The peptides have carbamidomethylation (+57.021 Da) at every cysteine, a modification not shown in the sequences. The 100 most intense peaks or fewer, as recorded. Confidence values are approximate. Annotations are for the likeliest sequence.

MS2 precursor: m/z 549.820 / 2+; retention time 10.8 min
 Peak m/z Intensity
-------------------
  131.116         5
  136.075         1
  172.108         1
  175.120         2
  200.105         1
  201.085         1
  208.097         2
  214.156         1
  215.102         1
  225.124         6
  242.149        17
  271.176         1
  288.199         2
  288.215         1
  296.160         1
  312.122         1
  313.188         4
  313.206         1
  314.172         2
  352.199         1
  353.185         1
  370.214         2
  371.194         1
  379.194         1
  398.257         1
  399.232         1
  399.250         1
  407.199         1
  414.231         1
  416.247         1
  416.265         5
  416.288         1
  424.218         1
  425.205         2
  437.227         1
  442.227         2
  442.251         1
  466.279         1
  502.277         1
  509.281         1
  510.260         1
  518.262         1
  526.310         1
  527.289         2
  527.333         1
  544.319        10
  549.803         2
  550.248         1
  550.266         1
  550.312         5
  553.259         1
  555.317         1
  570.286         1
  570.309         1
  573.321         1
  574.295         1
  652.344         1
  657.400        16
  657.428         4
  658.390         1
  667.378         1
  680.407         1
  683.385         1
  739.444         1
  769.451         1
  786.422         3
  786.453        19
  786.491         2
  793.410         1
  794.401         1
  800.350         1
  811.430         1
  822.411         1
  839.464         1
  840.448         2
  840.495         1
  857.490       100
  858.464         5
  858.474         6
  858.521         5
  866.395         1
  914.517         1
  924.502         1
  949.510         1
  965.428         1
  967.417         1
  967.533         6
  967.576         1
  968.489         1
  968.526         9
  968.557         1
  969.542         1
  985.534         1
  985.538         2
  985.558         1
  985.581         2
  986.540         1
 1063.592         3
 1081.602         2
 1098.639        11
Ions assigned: y1 = 175.120, y2 = 288.199, y3 = 416.265, y4 = 544.319, y5 = 657.400, y6 = 786.453, y7 = 857.490, y8 = 985.538, b2 = 242.149, b3 = 313.188, b4 = 442.227, b5 = 555.317, b6 = 683.385, b7 = 811.430, b8 = 924.502, y2-17 = 271.176, y3-17 = 399.232, y4-18 = 526.310, y4-17 = 527.289, y7-18 = 839.464, y7-17 = 840.448, y8-18 = 967.533, y8-17 = 968.526, b2-17 = 225.124, b3-17 = 296.160, b4-18 = 424.218, b4-17 = 425.205, b7-18 = 793.410, b7-17 = 794.401, a2 = 214.156, internal-QA-28 = 172.108, internal-QA = 200.105, internal-AE = 201.085, internal-AEL = 314.172, internal-ELQ-18 = 353.185, internal-ELQ = 371.194, y8 isotope = 986.540
Proposed peptide: LQAELQQLR
Confidence in the match: 0.99
PTMs: none | Molecular formula: C47H83N15O15 | Backbone bonds with an ion: 8 of 8 | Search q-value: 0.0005 | Neutral mass: 1097.625 Da | Stretches of unproven order: none

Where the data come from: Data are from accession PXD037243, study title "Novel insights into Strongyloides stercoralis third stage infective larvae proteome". The analysed material came from Strongyloides stercoralis. Experimental condition: material: infective third-stage larvae (iL3); time: 3 days agar plate culture; extract: RapiGest SF in TEAB lysate, tryptic digest. The digest was prepared with trypsin. Instrument = TripleTOF 5600.